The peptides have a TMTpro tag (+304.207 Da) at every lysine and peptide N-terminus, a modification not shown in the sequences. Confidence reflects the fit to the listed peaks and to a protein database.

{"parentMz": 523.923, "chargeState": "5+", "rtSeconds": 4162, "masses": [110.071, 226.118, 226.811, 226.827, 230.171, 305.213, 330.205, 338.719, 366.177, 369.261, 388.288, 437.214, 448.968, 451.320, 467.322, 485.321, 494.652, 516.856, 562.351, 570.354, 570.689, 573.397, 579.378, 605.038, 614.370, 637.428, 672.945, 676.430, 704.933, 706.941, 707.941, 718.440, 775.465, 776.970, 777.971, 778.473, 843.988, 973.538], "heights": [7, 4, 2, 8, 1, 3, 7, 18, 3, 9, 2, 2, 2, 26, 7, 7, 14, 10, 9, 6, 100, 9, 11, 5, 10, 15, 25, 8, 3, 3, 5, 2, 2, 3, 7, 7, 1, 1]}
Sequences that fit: {"KPVVLQAHLDMVPQK": 0.99}
Modifications: only the fixed ones | Intensity explained: 81% | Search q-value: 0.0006 | Residues the ladder does not order: P2-V3, L9-D10
Peak identities:
110.071: immonium H
226.118: internal PQ
305.213: whole tag
330.205: y3-NH3 2+
338.719: y3 2+
366.177: internal HLD
369.261: b1 2+
437.214: internal AHLD
451.320: y1
467.322: b3 2+
494.652: b8 3+
516.856: b4 2+
562.351: y2-NH3
570.689: b10 3+
573.397: b5 2+
579.378: y2
614.370: b11 3+
637.428: b6 2+
672.945: b7 2+
676.430: y3

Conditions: Digested with trypsin. Instrument used: Orbitrap Fusion Lumos.